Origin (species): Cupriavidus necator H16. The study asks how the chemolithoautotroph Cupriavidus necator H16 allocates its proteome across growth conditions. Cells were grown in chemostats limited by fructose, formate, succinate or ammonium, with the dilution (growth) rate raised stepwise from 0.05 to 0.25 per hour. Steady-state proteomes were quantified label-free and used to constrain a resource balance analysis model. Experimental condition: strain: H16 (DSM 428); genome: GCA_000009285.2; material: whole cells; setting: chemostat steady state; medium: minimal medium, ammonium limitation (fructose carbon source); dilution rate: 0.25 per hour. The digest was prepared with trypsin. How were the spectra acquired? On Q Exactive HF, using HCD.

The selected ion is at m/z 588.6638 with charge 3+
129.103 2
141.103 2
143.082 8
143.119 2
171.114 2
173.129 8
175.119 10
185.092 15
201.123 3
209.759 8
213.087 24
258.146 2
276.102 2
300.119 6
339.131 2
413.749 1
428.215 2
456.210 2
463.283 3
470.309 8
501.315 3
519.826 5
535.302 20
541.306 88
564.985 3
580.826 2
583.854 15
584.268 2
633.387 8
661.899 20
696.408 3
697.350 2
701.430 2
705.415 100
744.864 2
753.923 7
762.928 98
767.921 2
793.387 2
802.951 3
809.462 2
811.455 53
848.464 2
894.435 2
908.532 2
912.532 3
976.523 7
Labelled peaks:
175.119	y1 +R
470.309	y4 +PVV
413.749	y7^2 +ARE
463.283	y8^2 +V
519.826	y9^2 +I
583.854	y10^2 +Q
633.387	y11^2 +V
661.899	y12^2 +G
705.415	y13^2 +S
762.928	y14^2 +D
811.455	y15^2 +P
541.306	y15^3
564.985	y16^3 +A
143.082	b2 +AA
809.462	y7-17
908.532	y8-17
696.408	y13-18^2
753.923	y14-18^2
143.119	internal VA-28
171.114	internal VA
185.092	internal PD-28
213.087	internal PD
300.119	internal PDS
456.210	internal PDSGV
584.268	internal PDSGVQ
Candidates, best first:
1) AAPDSGVQIVAREPVVR | 0.99
Chemical formula: C76H130N24O24 | Share of listed intensity explained: 85% | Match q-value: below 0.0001 | Protein: ABC transporter permease (H16_A3293, Q0K6K4)
Probable co-eluting peptide: TVGAM[Oxidation]LSGVVAR/2 at m/z 588.82, with b2 201.123, b3 258.146, y5 501.315, y7 701.430, y8 848.464, y10 976.523